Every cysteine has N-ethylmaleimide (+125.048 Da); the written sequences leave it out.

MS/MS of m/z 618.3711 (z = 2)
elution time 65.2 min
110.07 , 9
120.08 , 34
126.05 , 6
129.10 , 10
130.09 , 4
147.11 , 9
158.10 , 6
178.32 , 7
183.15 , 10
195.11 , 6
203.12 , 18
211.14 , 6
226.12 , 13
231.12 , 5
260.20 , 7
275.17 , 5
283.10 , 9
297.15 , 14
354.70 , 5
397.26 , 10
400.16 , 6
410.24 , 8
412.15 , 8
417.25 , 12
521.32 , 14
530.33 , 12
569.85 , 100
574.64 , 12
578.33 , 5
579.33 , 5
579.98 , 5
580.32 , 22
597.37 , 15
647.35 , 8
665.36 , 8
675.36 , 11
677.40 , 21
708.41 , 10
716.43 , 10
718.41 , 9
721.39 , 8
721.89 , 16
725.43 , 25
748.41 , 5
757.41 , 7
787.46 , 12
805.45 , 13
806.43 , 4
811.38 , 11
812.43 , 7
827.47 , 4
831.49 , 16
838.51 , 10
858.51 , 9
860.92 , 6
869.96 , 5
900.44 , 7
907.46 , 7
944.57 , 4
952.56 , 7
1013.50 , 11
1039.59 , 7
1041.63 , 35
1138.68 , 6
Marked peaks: 147.11 = y1 | 275.17 = y3 | 718.41 = y8 | 831.49 = y9 | 944.57 = y10 | 1041.63 = y11 | 521.32 = y11^2+ | 1138.68 = y12 | 569.85 = y12^2+ | 195.11 = b2 | 129.10 = y1-H2O | 130.09 = y1-NH3
Candidates:
1. PPPLLSAATLGAK - high
Modified residues: none; Elemental formula: C57H98N14O16; Calculated monoisotopic mass: 1234.7285 Da; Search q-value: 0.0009

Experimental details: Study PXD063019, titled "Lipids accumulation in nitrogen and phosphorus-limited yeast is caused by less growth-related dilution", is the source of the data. The study covers Yarrowia lipolytica and Rhodotorula toruloides. Recorded for this sample: strain: IFO0880; material: cells; method: label-free data-dependent acquisition, Orbitrap Fusion Lumos. Digestion protease: trypsin. The fragments were produced by HCD.